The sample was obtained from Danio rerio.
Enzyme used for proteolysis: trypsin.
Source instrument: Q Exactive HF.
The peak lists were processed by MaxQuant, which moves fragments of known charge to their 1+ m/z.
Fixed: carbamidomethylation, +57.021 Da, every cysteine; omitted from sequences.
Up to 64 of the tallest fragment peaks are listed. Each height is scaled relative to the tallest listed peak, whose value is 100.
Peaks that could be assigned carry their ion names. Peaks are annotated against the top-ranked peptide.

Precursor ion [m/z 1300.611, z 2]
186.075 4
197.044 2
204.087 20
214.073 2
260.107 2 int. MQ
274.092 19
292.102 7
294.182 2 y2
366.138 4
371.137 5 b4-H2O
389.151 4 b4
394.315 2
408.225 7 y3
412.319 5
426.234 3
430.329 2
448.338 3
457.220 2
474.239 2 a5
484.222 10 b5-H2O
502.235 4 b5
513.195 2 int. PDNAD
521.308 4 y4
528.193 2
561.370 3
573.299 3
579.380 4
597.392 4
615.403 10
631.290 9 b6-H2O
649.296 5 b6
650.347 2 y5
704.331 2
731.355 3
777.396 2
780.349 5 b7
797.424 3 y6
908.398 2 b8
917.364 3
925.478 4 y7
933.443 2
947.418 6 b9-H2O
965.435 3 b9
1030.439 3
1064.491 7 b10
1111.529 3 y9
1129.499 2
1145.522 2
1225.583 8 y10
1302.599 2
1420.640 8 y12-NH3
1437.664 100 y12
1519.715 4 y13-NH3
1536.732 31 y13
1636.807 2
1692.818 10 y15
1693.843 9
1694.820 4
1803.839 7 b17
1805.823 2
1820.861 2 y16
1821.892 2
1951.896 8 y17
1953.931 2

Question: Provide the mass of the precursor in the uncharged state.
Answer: 2599.207 Da, i.e. (m/z − 1.00728) × 2.

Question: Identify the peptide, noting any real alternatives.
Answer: EGMALFMQGVVPDNADQFEINFK
How sure: 99%
Competing matches: nothing close